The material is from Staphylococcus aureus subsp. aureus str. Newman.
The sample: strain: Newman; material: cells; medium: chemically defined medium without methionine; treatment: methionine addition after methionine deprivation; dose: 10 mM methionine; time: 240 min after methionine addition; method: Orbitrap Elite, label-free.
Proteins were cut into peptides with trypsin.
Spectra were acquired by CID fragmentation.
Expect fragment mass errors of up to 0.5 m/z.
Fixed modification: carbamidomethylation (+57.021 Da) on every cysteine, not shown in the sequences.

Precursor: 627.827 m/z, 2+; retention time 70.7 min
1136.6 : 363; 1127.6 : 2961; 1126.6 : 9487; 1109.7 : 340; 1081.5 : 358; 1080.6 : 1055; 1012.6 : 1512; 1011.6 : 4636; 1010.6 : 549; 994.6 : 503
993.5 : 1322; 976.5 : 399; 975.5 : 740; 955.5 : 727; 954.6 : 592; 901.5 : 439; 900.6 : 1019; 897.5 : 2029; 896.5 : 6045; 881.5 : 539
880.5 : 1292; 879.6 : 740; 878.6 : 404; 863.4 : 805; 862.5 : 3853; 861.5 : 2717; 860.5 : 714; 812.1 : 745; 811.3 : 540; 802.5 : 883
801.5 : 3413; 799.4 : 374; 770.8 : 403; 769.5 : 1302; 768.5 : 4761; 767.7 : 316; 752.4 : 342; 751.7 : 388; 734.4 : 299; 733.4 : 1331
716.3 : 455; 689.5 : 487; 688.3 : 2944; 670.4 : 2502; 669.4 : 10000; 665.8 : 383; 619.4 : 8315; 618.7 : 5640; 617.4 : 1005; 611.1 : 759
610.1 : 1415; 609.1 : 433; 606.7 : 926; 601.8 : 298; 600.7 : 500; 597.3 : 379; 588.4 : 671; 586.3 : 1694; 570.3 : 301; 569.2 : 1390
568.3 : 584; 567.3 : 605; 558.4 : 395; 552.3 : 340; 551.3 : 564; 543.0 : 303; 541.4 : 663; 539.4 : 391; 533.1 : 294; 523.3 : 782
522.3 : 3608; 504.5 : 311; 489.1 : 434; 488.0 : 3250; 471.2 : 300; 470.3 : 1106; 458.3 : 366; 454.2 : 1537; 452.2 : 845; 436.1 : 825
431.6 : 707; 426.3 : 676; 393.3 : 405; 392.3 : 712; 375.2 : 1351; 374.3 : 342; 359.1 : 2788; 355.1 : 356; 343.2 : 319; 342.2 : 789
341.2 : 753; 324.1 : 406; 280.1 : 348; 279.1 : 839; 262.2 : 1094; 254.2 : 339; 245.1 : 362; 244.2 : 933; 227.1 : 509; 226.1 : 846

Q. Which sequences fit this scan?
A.
- KDDQVFFLSR (high)

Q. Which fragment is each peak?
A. 669.4 [y5]; 1126.6 [y9]; 896.5 [y7]; 618.7 [prec-H2O++]; 768.5 [y6]; 1011.6 [y8]; 862.5 [b7-H2O]; 522.3 [y4]; 1127.6 [y9 isotope]; 359.1 [b3]; 670.4 [y5 isotope]; 897.5 [y7 isotope]; 586.3 [b5]; 1012.6 [y8 isotope]; 569.2 [b5-NH3]; 375.2 [y3]; 733.4 [b6]; 993.5 [b8]; 769.5 [y6 isotope]; 880.5 [b7]; 470.3 [b4-NH3]; 262.2 [y2]; 1080.6 [b9]; 244.2 [b2 or y2-H2O]; 226.1 [b2-H2O]; 342.2 [b3-NH3]; 523.3 [y4 isotope]; 341.2 [b3-H2O]; 879.6 [y7-NH3]; 975.5 [b8-H2O]; 881.5 [b7 isotope]; 994.6 [b8 isotope]; 716.3 [b6-NH3]; 878.6 [y7-H2O]; 1081.5 [b9 isotope]; 570.3 [b5-NH3 isotope]; 471.2 [b4-NH3 isotope]; 734.4 [b6 isotope]

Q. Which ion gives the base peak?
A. The peak at m/z 669.4 is assigned to y5, which represents the last 5 residues (FFLSR), charge 1+.

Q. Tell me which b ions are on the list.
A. b3, b5, b6, b7, b8 and b9.